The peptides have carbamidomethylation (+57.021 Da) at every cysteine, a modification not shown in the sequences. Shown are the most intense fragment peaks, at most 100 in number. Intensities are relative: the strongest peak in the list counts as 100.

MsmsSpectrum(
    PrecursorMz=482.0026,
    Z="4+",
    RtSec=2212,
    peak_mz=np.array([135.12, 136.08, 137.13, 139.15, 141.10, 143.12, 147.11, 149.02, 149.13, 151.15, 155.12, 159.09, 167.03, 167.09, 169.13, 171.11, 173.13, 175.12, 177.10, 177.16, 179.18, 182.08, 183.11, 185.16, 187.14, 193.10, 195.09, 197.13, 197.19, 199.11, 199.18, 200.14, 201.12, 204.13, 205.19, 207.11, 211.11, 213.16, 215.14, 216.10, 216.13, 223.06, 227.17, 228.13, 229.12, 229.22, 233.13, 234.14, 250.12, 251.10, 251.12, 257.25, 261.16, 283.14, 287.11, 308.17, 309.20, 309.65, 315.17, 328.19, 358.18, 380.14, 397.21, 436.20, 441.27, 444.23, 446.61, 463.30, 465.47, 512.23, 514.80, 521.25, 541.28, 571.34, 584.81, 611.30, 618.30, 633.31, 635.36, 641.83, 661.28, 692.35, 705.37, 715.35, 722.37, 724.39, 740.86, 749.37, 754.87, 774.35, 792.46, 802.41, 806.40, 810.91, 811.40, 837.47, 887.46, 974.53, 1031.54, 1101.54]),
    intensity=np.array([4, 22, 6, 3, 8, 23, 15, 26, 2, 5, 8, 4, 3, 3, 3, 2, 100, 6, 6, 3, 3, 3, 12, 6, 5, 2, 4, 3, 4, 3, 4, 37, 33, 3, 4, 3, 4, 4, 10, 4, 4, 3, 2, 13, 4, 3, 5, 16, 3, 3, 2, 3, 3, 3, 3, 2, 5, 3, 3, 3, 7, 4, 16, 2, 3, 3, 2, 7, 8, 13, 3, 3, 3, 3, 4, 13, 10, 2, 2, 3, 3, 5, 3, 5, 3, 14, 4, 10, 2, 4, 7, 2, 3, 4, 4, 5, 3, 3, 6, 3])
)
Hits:
1. SLNLNTNHGHILVDYSK (near certain)
Mods: none
Calculated mass: 1923.9803 Da
Precursor mass error: +0.5 ppm
Intensity explained: 57%
Annotation: {"147.11": "y1 +K", "234.14": "y2 +S", "397.21": "y3 +Y", "199.11": "y3²⁺", "512.23": "y4 +D", "611.30": "y5 +V", "724.39": "y6 +L", "837.47": "y7 +I", "974.53": "y8 +H", "1031.54": "y9 +G", "584.81": "y10²⁺ +H", "641.83": "y11²⁺ +N", "692.35": "y12²⁺ +T", "749.37": "y13²⁺ +N", "201.12": "b2 +SL", "315.17": "b3 +N", "216.13": "y2-H2O", "740.86": "y13-NH3²⁺", "183.11": "b2-H2O", "173.13": "a2", "167.09": "internal HG-CO", "185.16": "internal LV-CO", "195.09": "internal HG", "199.18": "internal IL-CO", "200.14": "internal LN-CO", "213.16": "internal LV", "216.10": "internal NT", "227.17": "internal IL", "228.13": "internal LN", "251.10": "internal YS", "308.17": "internal GHI", "328.19": "internal LVD", "441.27": "internal ILVD", "463.30": "internal HILV", "136.08": "immonium Y"}

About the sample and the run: Sample conditions: material: lung. Proteins were proteolysed with trypsin. MS/MS fragmentation: HCD.